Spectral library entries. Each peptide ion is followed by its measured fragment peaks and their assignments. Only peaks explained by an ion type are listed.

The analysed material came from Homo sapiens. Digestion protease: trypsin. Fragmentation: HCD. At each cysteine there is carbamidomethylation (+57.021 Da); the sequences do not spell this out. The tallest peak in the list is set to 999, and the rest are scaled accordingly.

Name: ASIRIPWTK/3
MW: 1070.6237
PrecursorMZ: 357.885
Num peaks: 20
129.103 570 y1-H2O
130.087 391 y1-NH3
131.082 303 a2
147.114 555 y1
159.078 152 b2
159.093 109 immonium W
214.636 103 b4^2+
230.151 134 y2-H2O
248.162 435 y2
266.152 69 y4^2+
383.279 80 internal IRI
400.744 107 y6^2+
428.264 310 b4
434.242 159 y3
457.287 580 y7^2+
491.799 88 y8-H2O^2+
500.804 999 y8^2+
531.297 290 y4
541.350 102 b5
800.480 72 y6
Chance of being right: 99%

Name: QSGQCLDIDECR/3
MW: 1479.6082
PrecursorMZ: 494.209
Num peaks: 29
101.072 60 a1
102.056 289 immonium E
133.043 374 immonium C(cam)
158.093 132 y1-NH3
175.119 348 y1
186.088 162 internal GQ
198.088 60 b2-H2O
201.124 254 internal LD-CO
216.098 69 b2
229.119 206 internal LD
273.120 211 b3
281.109 71 y4-H2O^2+
289.096 71 internal QC
318.123 125 y2-NH3
335.150 448 y2
383.165 135 b4-H2O
384.151 204 b4-NH3
389.149 162 internal CLD
401.175 324 b4
446.180 79 y3-H2O
464.193 531 y3
543.197 137 b5-H2O
544.184 295 b5-NH3
561.209 351 b5
579.220 999 y4
692.304 579 y5
771.310 149 b7-H2O
789.320 179 b7
807.331 701 y6
Chance of being right: 90%

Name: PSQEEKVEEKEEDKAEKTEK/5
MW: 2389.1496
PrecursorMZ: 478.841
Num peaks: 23
129.104 999 y1-H2O
130.088 135 y1-NH3
147.114 139 y1
313.153 86 b3
353.196 89 y6^2+
377.207 113 y3
414.205 93 a4
442.197 440 b4
474.758 133 y8^2+
475.239 696 precursor-H2O^5+
475.439 969 precursor-NH3^5+
475.640 983 precursor-NH3^5+ isotope
475.839 542 precursor-NH3^5+ 2nd isotope
476.041 444 precursor-NH3^5+ 3rd isotope
488.585 328 y12^3+
505.302 141 y4
530.273 247 y9-H2O^2+
564.620 212 y14^3+
571.246 99 b5
594.797 356 y10-H2O^2+
603.804 353 y10^2+
693.348 149 y17^3+
705.387 145 y6
Chance of being right: 99%